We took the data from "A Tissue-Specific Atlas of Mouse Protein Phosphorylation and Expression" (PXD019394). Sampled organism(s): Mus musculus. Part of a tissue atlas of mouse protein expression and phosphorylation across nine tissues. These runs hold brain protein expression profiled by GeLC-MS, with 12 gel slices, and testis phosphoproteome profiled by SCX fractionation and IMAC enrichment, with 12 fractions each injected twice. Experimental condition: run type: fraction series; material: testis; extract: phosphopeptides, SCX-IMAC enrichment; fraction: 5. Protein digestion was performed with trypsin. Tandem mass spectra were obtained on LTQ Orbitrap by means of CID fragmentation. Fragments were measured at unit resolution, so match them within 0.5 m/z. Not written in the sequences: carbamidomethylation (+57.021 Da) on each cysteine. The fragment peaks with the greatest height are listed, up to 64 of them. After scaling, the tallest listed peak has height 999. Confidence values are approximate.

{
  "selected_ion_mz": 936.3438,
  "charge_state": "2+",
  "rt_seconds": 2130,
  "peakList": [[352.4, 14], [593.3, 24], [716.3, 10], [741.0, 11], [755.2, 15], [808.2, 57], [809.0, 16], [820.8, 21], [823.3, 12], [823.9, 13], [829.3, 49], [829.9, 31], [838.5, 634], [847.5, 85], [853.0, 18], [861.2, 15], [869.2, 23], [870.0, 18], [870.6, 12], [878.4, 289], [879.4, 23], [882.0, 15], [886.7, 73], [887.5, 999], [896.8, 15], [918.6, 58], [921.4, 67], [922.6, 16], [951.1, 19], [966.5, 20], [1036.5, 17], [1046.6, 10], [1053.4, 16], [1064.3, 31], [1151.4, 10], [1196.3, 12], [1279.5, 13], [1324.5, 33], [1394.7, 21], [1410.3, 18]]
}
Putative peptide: GRS[+79.9663]S[+79.9663]GACDISQMSAER
Conf.: confident
Other contenders: none
Modified residues: phosphorylation on S3 and phosphorylation on S4 | Error: -0.5 ppm | Backbone bonds with an ion: 5 of 15 | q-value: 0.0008
Annotated peaks: 593.3: y(5)+, 820.8: y(14)-H2O++, 829.9: y(14)++, 887.5: precursor-H3PO4++, 921.4: y(8)+, 922.6: y(8)+ isotope, 966.5: b(9)-H3PO4+, 1053.4: b(10)-H3PO4+, 1064.3: b(9)+, 1324.5: y(12)+